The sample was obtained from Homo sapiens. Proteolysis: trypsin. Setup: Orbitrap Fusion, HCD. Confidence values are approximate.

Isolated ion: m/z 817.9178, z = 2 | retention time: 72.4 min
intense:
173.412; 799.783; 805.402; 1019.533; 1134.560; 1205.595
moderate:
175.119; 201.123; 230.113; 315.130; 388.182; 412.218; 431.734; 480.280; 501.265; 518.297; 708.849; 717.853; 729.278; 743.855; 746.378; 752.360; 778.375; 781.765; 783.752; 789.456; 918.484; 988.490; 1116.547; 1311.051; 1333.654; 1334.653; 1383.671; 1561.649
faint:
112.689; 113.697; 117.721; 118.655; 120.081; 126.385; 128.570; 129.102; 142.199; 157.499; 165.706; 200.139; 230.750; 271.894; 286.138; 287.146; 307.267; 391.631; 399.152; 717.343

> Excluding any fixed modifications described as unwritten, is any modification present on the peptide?
None to report.

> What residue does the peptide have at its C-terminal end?
R (arginine).

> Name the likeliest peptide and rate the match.
  ISTQADTIGTETLER 99%

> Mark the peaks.
175.12 [y(1)], 201.12 [b(2)], 230.11 [int TQ], 315.13 [int QAD], 388.18 [int STQA], 412.22 [b(4)-H2O], 501.27 [b(5)], 518.30 [y(4)], 708.85 [y(13)-H2O++], 717.34 [b(7)], 717.85 [y(13)++], 752.36 [y(14)-H2O++], 805.40 [y(7)], 918.48 [y(8)], 988.49 [b(10)], 1019.53 [y(9)], 1116.55 [y(10)-H2O], 1134.56 [y(10)], 1205.60 [y(11)], 1333.65 [y(12)], 1334.65 [y(12) isotope]

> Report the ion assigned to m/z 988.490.
The signal at m/z 988.490 is annotated b(10): the first 10 residues (ISTQADTIGT), charge 1+.

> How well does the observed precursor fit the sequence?
Against the calculated m/z of 817.9152, the error is +3.2 ppm.

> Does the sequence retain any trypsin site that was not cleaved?
Zero.